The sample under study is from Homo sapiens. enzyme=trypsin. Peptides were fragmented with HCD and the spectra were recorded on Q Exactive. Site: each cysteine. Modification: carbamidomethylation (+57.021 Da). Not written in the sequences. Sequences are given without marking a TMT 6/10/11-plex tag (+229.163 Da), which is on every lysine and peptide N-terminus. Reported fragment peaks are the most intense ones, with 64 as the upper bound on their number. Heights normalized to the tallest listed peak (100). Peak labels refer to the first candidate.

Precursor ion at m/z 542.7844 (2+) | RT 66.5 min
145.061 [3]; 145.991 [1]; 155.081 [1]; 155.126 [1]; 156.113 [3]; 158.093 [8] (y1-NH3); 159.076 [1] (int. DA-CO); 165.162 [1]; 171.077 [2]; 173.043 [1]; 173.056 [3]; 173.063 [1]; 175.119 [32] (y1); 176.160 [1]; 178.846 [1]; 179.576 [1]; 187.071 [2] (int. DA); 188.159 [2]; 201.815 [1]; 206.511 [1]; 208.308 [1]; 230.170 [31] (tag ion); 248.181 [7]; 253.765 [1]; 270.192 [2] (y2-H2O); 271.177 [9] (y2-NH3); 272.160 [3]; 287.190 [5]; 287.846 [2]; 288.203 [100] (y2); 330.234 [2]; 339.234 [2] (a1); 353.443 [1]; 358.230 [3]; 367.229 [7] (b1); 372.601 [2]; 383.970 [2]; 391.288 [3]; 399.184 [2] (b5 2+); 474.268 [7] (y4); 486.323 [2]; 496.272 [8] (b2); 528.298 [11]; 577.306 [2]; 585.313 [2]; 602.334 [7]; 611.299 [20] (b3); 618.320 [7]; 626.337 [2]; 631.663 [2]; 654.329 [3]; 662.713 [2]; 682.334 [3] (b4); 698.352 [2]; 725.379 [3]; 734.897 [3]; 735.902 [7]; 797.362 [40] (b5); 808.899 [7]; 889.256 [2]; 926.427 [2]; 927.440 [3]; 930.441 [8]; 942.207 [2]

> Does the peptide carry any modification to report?
No.

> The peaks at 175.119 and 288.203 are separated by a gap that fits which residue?
With a residue mass of 113.084, leucine or isoleucine (L/I) matches the gap of 113.084.

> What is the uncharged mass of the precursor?
1083.554 Da, which is the difference m/z − 1.00728 multiplied by 2.

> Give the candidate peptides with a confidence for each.
HEDADIR [98%]

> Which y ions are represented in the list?
y1, y2 and y4.

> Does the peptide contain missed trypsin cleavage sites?
The peptide contains none.

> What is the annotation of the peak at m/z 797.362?
Peak at m/z 797.362, assigned b5: the first 5 residues (HEDAD), charge 1+.

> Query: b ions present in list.
b1, b2, b3, b4 and b5.